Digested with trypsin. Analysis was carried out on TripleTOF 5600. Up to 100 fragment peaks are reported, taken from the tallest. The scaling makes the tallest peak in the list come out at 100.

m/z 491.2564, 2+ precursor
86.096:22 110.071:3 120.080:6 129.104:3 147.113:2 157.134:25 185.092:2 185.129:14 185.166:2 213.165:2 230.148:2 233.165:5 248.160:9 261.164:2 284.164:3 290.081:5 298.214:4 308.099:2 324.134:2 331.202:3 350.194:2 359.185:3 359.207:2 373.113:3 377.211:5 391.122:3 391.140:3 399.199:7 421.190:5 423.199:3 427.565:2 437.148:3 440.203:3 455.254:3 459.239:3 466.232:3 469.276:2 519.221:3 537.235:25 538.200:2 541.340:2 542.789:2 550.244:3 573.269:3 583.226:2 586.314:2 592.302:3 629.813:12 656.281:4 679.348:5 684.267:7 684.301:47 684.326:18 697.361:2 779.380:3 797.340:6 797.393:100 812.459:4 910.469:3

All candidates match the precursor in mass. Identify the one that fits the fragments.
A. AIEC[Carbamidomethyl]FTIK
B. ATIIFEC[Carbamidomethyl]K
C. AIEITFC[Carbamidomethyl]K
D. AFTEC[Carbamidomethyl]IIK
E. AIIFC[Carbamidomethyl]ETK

E fits best.

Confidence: confident, 99%
Peak assignments: 86.096 = L/I immonium, 120.080 = F immonium, 129.104 = y1-H2O, 147.113 = y1, 157.134 = a2, 185.129 = b2, 230.148 = y2-H2O, 248.160 = y2, 290.081 = int C[Carbamidomethyl]E, 298.214 = b3, 399.199 = y6++, 421.190 = int IFC[Carbamidomethyl], 437.148 = int FC[Carbamidomethyl]E, 519.221 = y4-H2O, 537.235 = y4, 538.200 = int FC[Carbamidomethyl]ET, 684.301 = y5, 779.380 = y6-H2O, 797.393 = y6, 910.469 = y7